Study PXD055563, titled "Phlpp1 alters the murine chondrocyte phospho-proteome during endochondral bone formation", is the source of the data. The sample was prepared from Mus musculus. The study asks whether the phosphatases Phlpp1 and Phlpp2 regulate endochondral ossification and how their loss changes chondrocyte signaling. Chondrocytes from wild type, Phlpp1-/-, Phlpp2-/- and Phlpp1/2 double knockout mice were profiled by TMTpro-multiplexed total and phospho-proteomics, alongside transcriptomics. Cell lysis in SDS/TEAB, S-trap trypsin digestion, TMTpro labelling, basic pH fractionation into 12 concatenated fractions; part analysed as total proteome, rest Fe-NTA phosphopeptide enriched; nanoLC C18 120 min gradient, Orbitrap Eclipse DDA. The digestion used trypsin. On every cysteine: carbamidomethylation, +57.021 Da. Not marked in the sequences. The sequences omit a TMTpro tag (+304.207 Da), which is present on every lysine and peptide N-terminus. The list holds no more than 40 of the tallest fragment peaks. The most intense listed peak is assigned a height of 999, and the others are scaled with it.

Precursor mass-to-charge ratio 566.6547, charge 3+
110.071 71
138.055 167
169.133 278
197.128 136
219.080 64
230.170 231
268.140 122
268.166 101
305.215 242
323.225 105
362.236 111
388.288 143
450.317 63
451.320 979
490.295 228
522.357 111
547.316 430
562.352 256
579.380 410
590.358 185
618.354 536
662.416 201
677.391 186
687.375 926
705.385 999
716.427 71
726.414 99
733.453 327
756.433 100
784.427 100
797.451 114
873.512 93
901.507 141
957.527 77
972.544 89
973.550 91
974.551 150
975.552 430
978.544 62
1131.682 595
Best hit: GQGASPVAM[+15.9949]QK
Estimated probability: 99%
Calculated mass: 1696.9427 Da; Error: -0.3 ppm; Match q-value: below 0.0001; Species: Mus musculus; Observed mass: 1696.942 Da
Ions assigned:
169.133	int(PV-CO)
197.128	int(PV)
219.080	int(AM[+15.9949])
268.166	int(PVA)
305.215	intact tag
362.236	b1
451.320	y1
490.295	b2
547.316	b3
562.352	y2-NH3
579.380	y2
590.358	a4
618.354	b4
662.416	y3-CH4SO
677.391	a5
687.375	b5-H2O
705.385	b5
726.414	y3
733.453	y4-CH4SO
784.427	b6-H2O
797.451	y4
873.512	a7
901.507	b7
972.544	b8
973.550	b8 iso1